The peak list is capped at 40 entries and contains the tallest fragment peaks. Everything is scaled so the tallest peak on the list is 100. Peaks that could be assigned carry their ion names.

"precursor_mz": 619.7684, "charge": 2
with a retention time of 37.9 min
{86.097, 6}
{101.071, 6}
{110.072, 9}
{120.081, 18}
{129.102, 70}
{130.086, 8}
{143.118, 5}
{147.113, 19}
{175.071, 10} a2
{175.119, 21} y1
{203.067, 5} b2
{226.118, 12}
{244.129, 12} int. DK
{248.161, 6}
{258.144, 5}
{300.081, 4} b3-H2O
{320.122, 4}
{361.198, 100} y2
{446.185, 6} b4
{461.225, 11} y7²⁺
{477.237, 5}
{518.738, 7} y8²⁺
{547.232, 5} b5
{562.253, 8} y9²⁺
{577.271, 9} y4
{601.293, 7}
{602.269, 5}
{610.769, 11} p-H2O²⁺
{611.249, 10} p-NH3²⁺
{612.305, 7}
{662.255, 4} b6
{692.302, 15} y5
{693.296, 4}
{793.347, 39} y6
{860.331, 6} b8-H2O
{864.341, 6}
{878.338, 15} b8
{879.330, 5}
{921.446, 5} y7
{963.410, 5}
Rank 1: DSDKTDTDWR
Conf.: 99%
Calculated monoisotopic mass: 1237.5211 Da
Mass error: +0.9 ppm
Order taken from the database: T7-D8

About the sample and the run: Organisms in this study: Homo sapiens and Mus musculus. The protease here was trypsin. Which instrument? Q Exactive.